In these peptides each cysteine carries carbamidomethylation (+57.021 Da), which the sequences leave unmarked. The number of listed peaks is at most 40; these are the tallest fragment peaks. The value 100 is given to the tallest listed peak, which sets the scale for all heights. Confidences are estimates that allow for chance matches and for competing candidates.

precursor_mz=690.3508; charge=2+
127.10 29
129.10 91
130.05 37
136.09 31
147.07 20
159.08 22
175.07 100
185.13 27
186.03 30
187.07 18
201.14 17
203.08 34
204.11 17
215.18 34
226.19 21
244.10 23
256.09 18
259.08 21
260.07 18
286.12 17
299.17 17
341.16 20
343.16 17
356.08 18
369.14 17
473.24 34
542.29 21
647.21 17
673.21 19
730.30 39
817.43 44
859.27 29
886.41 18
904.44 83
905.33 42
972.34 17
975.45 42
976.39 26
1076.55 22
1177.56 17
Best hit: AMTTASSGSLANIR
Estimated confidence: 99%
Calculated monoisotopic mass: 1378.6875 Da
Share of listed intensity explained: 49%
Cleavages seen: 7 of 13
Peptide ends: one end was not made by the enzyme
Residues the ladder does not order: A1-M2, G8-L10, A11-R14
Assigned peaks:
127.10 29 ?
129.10 91 ?
130.05 37 ?
136.09 31 ?
147.07 20 ?
159.08 22 ?
175.07 100 y(1) or a(2)
185.13 27 b(2)-H2O
186.03 30 b(2)-NH3
187.07 18 ?
201.14 17 ?
203.08 34 b(2)
204.11 17 ?
215.18 34 ?
226.19 21 ?
244.10 23 ?
256.09 18 ?
259.08 21 ?
260.07 18 ?
286.12 17 b(3)-H2O
299.17 17 ?
341.16 20 ?
343.16 17 ?
356.08 18 ?
369.14 17 ?
473.24 34 y(4)
542.29 21 ?
647.21 17 ?
673.21 19 ?
730.30 39 y(7)
817.43 44 y(8)
859.27 29 ?
886.41 18 y(9)-H2O
904.44 83 y(9)
905.33 42 y(9) isotope
972.34 17 ?
975.45 42 y(10)
976.39 26 y(10) isotope
1076.55 22 y(11)
1177.56 17 y(12)

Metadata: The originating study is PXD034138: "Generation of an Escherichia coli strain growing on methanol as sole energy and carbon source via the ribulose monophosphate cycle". In terms of species, the sample is from Escherichia coli. Sample conditions: material: cells. The digesting enzyme was trypsin. Mass spectrometer: Orbitrap Fusion Lumos. Fragment tolerance: 0.5 m/z.